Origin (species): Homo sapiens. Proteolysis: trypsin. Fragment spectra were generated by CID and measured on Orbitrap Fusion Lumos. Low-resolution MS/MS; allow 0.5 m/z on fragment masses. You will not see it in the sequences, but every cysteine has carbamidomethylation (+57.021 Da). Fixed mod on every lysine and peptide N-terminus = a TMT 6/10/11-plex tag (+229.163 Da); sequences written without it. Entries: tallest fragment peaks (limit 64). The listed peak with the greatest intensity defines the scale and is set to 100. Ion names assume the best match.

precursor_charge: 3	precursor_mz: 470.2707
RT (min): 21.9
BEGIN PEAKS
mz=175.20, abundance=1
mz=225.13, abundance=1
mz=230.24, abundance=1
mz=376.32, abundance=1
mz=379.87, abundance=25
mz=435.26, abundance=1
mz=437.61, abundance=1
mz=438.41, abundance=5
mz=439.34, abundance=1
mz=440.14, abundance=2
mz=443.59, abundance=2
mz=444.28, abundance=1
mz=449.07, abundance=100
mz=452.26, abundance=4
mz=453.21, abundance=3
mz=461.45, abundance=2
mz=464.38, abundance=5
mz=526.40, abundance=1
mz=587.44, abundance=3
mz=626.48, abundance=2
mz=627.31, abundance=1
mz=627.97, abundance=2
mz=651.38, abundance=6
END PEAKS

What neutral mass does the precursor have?
Subtract 1.00728 from the m/z and multiply the result by 3: 1407.790 Da.

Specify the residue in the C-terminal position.
It is lysine (K).

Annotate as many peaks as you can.
651.38 is y3, 379.87 is b5²⁺, 626.48 is b4-NH3, 464.38 is precursor-H2O³⁺

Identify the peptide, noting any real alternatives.
RTVGDQM[+15.9949]K (confidence 95%)

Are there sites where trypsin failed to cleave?
1, C-terminal to R1.

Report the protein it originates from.
Pre-mRNA-processing factor 6 (PRPF6, O94906), residues 54 to 61.

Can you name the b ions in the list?
b5.